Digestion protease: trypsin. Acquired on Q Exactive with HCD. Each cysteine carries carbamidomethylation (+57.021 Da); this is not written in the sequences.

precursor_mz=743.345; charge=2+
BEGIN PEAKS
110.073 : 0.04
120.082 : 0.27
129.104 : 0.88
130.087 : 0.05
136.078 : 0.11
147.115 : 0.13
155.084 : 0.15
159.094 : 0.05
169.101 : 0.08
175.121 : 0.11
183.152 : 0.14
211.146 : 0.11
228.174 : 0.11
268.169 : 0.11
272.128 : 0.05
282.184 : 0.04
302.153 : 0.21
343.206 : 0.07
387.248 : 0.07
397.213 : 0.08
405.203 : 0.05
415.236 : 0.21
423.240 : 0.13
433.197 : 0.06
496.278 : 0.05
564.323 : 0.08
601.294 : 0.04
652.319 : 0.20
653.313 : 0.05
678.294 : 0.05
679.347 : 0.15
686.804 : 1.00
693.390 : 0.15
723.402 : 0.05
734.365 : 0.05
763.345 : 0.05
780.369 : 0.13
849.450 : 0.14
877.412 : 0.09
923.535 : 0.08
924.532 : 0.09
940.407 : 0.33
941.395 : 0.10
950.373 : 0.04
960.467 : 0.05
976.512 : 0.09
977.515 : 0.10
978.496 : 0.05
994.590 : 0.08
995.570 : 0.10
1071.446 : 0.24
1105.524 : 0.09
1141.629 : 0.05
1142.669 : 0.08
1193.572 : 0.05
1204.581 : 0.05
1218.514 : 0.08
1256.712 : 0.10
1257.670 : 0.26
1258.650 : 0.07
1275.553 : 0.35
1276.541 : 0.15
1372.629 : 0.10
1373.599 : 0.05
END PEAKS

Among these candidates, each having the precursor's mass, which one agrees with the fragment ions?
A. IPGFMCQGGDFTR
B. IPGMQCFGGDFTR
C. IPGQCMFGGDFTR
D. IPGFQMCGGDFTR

The answer is IPGFMCQGGDFTR, option A.

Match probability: 99%
Ion assignments:
175.121  y1
423.240  y3
652.319  y6
780.369  y7
940.407  y8
1071.446  y9
1218.514  y10
1275.553  y11
686.804  y12++
211.146  b2
268.169  b3
415.236  b4
763.345  y7-NH3
678.294  y12-NH3++
183.152  a2
302.153  internal-PGF
433.197  internal-PGFM
120.082  Imm-F